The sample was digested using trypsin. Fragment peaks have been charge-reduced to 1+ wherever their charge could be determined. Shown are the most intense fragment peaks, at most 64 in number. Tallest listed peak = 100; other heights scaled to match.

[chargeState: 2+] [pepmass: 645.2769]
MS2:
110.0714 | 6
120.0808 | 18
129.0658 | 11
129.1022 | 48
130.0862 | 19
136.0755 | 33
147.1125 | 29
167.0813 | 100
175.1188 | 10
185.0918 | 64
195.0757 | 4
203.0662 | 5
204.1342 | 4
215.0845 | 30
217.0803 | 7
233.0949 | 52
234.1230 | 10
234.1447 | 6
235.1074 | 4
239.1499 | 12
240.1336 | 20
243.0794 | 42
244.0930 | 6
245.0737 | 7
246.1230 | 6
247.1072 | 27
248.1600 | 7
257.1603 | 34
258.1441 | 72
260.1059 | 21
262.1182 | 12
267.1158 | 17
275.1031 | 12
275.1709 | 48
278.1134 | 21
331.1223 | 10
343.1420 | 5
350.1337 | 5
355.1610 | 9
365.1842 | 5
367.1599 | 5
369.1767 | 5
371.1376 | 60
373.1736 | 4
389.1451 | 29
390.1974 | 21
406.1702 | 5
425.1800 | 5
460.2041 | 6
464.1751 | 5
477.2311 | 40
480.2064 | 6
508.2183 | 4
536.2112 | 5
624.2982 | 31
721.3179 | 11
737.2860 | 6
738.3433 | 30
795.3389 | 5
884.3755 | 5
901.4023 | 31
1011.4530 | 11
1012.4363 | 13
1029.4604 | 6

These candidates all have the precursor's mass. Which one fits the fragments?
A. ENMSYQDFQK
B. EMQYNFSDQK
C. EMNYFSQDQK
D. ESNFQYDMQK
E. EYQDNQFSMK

B, peptide EMQYNFSDQK.

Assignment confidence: very strong
Assignments:
120.0808: Imm-F
129.1022: y1-H2O+
130.0862: y1-NH3+
136.0755: Imm-Y
147.1125: y1+
203.0662: int. SD
233.0949: a2+
234.1230: int. NF-CO
235.1074: int. FS
243.0794: b2-H2O+
244.0930: int. DQ
257.1603: y2-H2O+
258.1441: y2-NH3+
260.1059: int. MQ
262.1182: int. NF
275.1709: y2+
278.1134: int. YN
331.1223: int. SDQ
350.1337: int. FSD
371.1376: b3-H2O+
373.1736: y3-NH3+
389.1451: b3+
390.1974: y3+
406.1702: int. QYN
425.1800: int. YNF
460.2041: y4-NH3+
464.1751: int. NFSD
477.2311: y4+
624.2982: y5+
721.3179: y6-NH3+
738.3433: y6+
884.3755: y7-NH3+
901.4023: y7+
1011.4530: y8-H2O+
1012.4363: y8-NH3+
1029.4604: y8+